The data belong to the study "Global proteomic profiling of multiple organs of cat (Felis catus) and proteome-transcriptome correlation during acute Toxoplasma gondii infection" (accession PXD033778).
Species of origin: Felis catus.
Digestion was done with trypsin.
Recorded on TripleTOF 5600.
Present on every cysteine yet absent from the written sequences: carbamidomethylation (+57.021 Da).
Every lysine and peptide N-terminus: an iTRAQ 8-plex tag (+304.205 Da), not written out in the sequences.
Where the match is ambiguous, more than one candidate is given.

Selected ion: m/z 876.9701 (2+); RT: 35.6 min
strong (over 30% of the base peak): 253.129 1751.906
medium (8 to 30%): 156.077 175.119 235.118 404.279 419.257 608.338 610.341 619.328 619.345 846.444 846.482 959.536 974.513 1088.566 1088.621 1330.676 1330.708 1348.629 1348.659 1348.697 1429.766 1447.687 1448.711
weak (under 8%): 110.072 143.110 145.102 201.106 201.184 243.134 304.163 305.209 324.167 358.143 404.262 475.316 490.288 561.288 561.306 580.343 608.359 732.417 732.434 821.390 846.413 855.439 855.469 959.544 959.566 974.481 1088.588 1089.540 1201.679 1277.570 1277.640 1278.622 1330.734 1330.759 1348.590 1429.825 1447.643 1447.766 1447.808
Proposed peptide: NAELNIELEVAPH
Chance of being right: 0.99
Modified residues: only the fixed ones | Molecular formula: C70[13C]7H125N20[15N]O25 | Monoisotopic mass: 1751.9361 Da | Mass error: -5.9 ppm | Explained intensity: 27% | Cleavages seen: 11 of 12 | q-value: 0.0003 | Organism: Felis catus | Observed mass: 1751.926 Da
Assigned peaks:
- immonium H, 110.07
- y1, 156.08
- y2-H2O, 235.12
- y2, 253.13
- whole tag, 305.21
- y3, 324.17
- b1, 419.26
- b2, 490.29
- b3, 619.33
- b4, 732.42
- b6, 959.54
- b7, 1088.59
- b8, 1201.68
- b9, 1330.71
- b10, 1429.77